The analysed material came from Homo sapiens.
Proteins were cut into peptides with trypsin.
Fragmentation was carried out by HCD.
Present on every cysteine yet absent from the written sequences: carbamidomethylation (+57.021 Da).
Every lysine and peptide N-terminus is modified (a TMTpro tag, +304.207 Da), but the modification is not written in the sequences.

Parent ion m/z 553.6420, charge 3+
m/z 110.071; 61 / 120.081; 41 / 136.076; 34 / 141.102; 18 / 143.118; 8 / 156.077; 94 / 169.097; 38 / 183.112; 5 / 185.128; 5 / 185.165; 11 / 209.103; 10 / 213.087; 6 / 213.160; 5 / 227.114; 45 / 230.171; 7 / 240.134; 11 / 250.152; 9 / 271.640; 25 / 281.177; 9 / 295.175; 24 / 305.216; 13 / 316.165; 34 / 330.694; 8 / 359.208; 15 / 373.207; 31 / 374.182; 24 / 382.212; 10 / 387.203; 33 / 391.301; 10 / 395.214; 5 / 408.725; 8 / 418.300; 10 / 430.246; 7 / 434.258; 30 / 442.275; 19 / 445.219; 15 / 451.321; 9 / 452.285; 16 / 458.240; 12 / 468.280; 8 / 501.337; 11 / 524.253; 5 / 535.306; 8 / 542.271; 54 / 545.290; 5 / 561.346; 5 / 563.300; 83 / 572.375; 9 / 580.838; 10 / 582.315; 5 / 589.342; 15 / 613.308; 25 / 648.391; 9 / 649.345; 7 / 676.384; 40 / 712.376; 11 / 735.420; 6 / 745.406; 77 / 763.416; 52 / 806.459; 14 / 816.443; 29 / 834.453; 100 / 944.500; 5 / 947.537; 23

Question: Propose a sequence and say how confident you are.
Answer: EELSALVAPAFAH (very high, 99%)

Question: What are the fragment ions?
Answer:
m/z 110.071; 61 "imm. H" / 120.081; 41 "imm. F" / 136.076; 34 "?" / 141.102; 18 "int AP-28" / 143.118; 8 "?" / 156.077; 94 "y1" / 169.097; 38 "int AP" / 183.112; 5 "?" / 185.128; 5 "int AL" / 185.165; 11 "int LV-28" / 209.103; 10 "y2-18" / 213.087; 6 "?" / 213.160; 5 "int LV" / 227.114; 45 "y2" / 230.171; 7 "?" / 240.134; 11 "int APA" / 250.152; 9 "?" / 271.640; 25 "y5^2+" / 281.177; 9 "?" / 295.175; 24 "?" / 305.216; 13 "cleaved tag" / 316.165; 34 "int PAF" / 330.694; 8 "?" / 359.208; 15 "?" / 373.207; 31 "?" / 374.182; 24 "y3" / 382.212; 10 "?" / 387.203; 33 "int APAF" / 391.301; 10 "?" / 395.214; 5 "?" / 408.725; 8 "?" / 418.300; 10 "?" / 430.246; 7 "?" / 434.258; 30 "b1" / 442.275; 19 "?" / 445.219; 15 "y4" / 451.321; 9 "?" / 452.285; 16 "?" / 458.240; 12 "?" / 468.280; 8 "?" / 501.337; 11 "?" / 524.253; 5 "?" / 535.306; 8 "a2" / 542.271; 54 "y5" / 545.290; 5 "b2-18" / 561.346; 5 "?" / 563.300; 83 "b2" / 572.375; 9 "?" / 580.838; 10 "?" / 582.315; 5 "?" / 589.342; 15 "?" / 613.308; 25 "y6" / 648.391; 9 "a3" / 649.345; 7 "?" / 676.384; 40 "b3" / 712.376; 11 "y7" / 735.420; 6 "a4" / 745.406; 77 "b4-18" / 763.416; 52 "b4" / 806.459; 14 "a5" / 816.443; 29 "b5-18" / 834.453; 100 "b5" / 944.500; 5 "?" / 947.537; 23 "b6"

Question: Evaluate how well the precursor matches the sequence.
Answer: The theoretical value, m/z 553.6406, yields a relative error of +2.5 ppm.

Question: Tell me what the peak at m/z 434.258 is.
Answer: Peak m/z 434.258 -> b1: the first residue (E), charge 1+.